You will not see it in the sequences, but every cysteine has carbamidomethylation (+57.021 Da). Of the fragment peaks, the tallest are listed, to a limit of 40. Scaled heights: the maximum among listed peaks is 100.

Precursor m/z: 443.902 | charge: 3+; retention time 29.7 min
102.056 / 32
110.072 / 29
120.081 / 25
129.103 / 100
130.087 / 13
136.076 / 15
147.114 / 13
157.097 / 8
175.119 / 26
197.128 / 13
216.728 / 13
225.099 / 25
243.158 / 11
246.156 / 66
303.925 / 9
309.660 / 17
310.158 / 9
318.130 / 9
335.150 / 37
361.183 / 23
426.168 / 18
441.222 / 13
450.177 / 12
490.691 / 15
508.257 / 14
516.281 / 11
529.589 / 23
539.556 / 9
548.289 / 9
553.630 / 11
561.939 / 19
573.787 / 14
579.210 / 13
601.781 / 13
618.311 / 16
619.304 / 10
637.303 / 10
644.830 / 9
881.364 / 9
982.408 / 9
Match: KQLYEVQHER, low
Precursor neutral mass: 1328.684 Da
Peak labels:
102.056 / 32 "imm. E"
110.072 / 29 "imm. H"
120.081 / 25 "?"
129.103 / 100 "?"
130.087 / 13 "?"
136.076 / 15 "imm. Y"
147.114 / 13 "?"
157.097 / 8 "?"
175.119 / 26 "y1"
197.128 / 13 "?"
216.728 / 13 "?"
225.099 / 25 "?"
243.158 / 11 "?"
246.156 / 66 "?"
303.925 / 9 "?"
309.660 / 17 "?"
310.158 / 9 "?"
318.130 / 9 "?"
335.150 / 37 "?"
361.183 / 23 "?"
426.168 / 18 "?"
441.222 / 13 "y3"
450.177 / 12 "?"
490.691 / 15 "?"
508.257 / 14 "?"
516.281 / 11 "b4-17"
529.589 / 23 "?"
539.556 / 9 "?"
548.289 / 9 "?"
553.630 / 11 "?"
561.939 / 19 "?"
573.787 / 14 "?"
579.210 / 13 "?"
601.781 / 13 "?"
618.311 / 16 "?"
619.304 / 10 "?"
637.303 / 10 "?"
644.830 / 9 "?"
881.364 / 9 "?"
982.408 / 9 "?"

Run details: The sample analysed here came from Mus musculus. Conditions of this sample: genotype: wild type; health: healthy. Digest: trypsin. Recorded with HCD fragmentation (instrument: Q Exactive HF-X).